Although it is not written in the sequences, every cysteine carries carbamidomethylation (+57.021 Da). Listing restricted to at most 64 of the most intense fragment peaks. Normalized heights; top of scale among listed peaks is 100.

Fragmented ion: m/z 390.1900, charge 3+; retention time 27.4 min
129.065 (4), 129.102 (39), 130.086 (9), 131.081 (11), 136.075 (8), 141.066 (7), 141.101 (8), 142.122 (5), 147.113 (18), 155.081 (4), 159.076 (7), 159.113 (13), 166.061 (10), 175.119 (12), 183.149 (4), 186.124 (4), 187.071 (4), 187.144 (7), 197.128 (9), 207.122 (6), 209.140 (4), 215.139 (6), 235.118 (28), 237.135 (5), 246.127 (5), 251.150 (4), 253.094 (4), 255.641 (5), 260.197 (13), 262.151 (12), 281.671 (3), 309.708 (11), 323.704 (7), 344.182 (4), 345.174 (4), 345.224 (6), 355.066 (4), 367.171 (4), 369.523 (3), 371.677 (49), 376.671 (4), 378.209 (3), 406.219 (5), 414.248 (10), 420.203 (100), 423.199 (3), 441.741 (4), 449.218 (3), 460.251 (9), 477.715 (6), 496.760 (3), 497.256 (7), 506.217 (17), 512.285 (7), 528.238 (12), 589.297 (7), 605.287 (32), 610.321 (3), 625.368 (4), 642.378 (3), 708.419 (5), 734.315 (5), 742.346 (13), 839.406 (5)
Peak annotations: y1 +R = 175.12 | y2 +S = 262.15 | y4 +DE = 506.22 | y5 +V = 605.29 | y6 +H = 742.35 | y6^2 = 371.68 | y7 +P = 839.41 | y7^2 = 420.20 | y8^2 +D = 477.72 | y9^2 +T = 528.24 | b2 +LT = 215.14 | b2-H2O = 197.13 | a2 = 187.14 | int(PH-CO) = 207.12 | int(HV-CO) = 209.14 | int(PH) = 235.12 | int(HV) = 237.14
Peptide matches:
1. LTDPHVDESR	99%
Modifications: none
Elemental formula: C48H77N15O19
Calculated monoisotopic mass: 1167.5520 Da
Mass error: -3.3 ppm
Bond coverage: 8 of 9
Taxon: Cricetulus griseus
Measured neutral mass: 1167.548 Da
Residues whose order the peaks leave open: D7-E8

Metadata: The specimen is from Cricetulus griseus. Experimental condition: strain: CHO-K1 (monoclonal antibody producing); material: cells; medium: SFM-II; treatment: 37 °C (no shift). Protease used: trypsin. Fragmentation was carried out by HCD, with Orbitrap Eclipse as the instrument.